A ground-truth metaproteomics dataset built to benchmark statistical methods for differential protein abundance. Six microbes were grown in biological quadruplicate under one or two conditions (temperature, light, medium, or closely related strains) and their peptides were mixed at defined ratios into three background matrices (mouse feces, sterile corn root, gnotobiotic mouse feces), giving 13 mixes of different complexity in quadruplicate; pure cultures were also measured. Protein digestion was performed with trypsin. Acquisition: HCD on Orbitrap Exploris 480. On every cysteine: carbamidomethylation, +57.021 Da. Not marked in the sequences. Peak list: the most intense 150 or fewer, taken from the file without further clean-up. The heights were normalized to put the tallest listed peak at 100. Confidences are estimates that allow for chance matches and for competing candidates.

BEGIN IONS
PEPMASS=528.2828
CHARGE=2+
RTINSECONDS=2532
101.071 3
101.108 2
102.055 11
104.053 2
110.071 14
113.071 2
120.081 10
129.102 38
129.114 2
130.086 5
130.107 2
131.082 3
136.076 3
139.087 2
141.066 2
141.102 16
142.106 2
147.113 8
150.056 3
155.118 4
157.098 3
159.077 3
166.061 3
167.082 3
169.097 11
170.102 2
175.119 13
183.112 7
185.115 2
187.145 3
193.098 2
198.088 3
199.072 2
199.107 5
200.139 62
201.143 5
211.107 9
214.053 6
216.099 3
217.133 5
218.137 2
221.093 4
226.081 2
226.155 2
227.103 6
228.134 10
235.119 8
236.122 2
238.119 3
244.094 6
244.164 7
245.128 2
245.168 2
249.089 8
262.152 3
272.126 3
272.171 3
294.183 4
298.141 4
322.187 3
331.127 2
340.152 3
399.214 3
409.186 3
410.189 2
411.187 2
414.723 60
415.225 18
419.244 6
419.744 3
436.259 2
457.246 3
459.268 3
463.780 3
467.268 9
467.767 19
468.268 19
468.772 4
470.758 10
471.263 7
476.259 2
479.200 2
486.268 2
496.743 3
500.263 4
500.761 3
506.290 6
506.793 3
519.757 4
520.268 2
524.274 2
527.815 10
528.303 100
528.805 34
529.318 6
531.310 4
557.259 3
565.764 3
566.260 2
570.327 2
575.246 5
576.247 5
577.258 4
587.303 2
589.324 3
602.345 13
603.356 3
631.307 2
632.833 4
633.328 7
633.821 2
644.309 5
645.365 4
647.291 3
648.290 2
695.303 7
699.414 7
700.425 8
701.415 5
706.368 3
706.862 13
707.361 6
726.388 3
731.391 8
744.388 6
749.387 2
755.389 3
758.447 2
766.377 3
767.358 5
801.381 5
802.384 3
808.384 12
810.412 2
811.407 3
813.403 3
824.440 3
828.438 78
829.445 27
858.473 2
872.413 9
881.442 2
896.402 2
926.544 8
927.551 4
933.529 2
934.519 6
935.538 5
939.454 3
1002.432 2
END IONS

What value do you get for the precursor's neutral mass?
It is 1054.551 Da, since (m/z − 1.00728) × 2 gives that value.

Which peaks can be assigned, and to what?
y1 +R = 175.12, y2 +P = 272.17, y4 +MK = 531.31, y5 +A = 602.35, y6 +E = 731.39, y7 +P = 828.44, y7++ = 414.72, b2 +NI = 228.13, y7-NH3 = 811.41, b2-NH3 = 211.11, a2 = 200.14, int. PEA = 298.14, immonium K = 101.11, immonium E = 102.06, immonium M = 104.05, immonium R = 129.11, a2 13C = 201.14, y7++ 13C = 415.23, y7 13C = 829.45

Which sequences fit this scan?
NIPEAMKPR (confidence 90%)

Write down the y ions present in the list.
y1, y2, y4, y5, y6 and y7.

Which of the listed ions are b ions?
b2.

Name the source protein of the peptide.
Heat shock protein A (ibpA, Q1MBV5, Rhizobium johnstonii), residues 126 to 134 (other genes whose proteins hold it: 12).